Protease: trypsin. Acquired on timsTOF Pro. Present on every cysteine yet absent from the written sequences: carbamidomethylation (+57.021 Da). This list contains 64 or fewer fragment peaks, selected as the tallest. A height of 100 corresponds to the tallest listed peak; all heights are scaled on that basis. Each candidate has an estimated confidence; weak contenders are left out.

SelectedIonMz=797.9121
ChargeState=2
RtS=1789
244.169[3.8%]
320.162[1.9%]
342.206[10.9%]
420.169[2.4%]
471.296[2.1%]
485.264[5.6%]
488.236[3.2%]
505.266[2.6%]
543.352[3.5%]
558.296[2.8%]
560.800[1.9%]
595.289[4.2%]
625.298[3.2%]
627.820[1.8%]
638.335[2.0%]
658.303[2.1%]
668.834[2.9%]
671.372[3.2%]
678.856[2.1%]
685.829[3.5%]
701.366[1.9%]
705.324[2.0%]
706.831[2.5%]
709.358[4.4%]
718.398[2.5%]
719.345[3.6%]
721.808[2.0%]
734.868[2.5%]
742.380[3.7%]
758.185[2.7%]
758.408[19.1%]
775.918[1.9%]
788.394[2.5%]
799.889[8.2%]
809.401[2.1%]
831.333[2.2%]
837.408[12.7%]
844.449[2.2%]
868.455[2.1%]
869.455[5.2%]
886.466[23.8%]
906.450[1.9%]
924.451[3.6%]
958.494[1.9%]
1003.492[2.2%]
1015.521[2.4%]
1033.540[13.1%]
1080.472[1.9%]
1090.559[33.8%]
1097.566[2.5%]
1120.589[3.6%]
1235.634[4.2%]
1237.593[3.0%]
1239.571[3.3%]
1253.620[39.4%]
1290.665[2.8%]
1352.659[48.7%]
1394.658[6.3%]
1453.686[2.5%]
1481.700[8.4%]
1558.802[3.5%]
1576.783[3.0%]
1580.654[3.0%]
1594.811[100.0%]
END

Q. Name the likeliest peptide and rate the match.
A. IEVYGFQSEANLPK [99%]

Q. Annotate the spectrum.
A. {"y2": 244.17, "y4": 471.30, "y6": 671.37, "y7": 758.41, "y8": 886.47, "y9": 1033.54, "y10": 1090.56, "y11": 1253.62, "y12": 1352.66, "y13": 1481.70, "b3": 342.21, "b4": 505.27, "b6": 709.36, "b7": 837.41, "b8": 924.45, "y8-H2O": 868.46, "y9-H2O": 1015.52, "b8-H2O": 906.45, "p": 1594.81, "int(VYG)": 320.16}

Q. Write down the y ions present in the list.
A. y2, y4, y6, y7, y8, y9, y10, y11, y12 and y13.

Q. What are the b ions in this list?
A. b3, b4, b6, b7 and b8.

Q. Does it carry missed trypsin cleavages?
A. Count: 0.

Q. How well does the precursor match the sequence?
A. Referenced to the computed m/z of 797.9092, the error is +3.6 ppm.